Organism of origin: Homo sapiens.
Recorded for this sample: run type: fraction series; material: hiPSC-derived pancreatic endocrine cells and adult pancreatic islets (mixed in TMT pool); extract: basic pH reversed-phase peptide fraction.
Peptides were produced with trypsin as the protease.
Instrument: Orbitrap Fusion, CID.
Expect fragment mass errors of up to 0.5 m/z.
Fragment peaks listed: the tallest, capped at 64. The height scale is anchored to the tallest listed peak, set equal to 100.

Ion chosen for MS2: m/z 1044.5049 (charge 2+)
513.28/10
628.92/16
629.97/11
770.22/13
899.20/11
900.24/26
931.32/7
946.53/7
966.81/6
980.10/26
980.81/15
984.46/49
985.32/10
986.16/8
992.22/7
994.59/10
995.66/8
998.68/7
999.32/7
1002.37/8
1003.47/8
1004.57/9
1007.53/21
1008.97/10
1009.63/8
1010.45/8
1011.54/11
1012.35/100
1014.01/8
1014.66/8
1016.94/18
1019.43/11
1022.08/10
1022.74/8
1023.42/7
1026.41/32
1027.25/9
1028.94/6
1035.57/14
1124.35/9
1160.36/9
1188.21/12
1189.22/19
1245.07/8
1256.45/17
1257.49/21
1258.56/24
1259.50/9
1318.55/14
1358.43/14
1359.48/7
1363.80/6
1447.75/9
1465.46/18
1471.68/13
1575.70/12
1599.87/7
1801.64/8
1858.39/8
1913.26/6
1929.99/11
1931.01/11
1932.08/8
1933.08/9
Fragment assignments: {"y7": 900.24, "y9": 1189.22, "y10": 1318.55, "y11": 1447.75, "y12": 1575.70, "y14": 1801.64, "b3": 513.28, "b5": 770.22, "b6": 899.20, "b8": 1188.21, "b10": 1358.43, "b11": 1471.68, "y8-NH3": 1012.35, "a8": 1160.36, "precursor-H2O^2": 1035.57, "b10 M+1": 1359.48}
First choice: (tmt)-GPEQEEC(cam)EGLLQQWR
Match probability: 0.99
Mass error: +0.4 ppm
Cleavages seen: 8 of 14
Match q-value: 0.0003
From protein: Protein angel homolog 1 (ANGEL1, Q9UNK9)
Location: 51-65
Protein's organism: Homo sapiens
Precursor neutral mass: 2086.995 Da
Order taken from the database: P2-E3, C7-E8, G9-L10, Q12-R15